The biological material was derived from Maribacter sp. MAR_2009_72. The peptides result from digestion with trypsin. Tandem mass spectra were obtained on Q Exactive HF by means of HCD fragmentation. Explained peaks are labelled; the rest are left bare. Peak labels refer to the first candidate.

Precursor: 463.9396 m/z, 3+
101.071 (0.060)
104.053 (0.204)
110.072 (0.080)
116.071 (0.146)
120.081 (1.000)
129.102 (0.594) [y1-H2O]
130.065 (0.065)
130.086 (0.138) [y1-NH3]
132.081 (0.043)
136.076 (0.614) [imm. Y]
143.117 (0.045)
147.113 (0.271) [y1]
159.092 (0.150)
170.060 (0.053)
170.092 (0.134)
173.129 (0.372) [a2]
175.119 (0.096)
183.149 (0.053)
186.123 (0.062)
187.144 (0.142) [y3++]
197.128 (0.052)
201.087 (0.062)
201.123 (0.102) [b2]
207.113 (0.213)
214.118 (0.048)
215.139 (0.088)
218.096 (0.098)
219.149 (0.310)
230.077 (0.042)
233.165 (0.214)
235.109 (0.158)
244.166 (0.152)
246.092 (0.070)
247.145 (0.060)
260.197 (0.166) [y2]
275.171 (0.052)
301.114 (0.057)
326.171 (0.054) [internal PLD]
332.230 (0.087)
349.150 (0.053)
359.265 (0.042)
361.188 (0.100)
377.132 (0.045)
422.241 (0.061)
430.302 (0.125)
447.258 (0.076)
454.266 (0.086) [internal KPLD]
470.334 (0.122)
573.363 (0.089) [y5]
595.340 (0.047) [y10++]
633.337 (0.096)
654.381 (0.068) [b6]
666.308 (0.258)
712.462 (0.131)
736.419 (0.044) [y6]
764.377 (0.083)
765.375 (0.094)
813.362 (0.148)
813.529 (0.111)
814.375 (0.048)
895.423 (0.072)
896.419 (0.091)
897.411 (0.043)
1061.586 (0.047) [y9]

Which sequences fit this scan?
TVKPLDYEAILK, 0.99
Probably co-isolated: FVNMMMWDGKK, charge 3, m/z 462.88; its peaks: b2 247.15, y3 332.23, b3 361.19, y4 447.26, y5 633.34, y6 764.38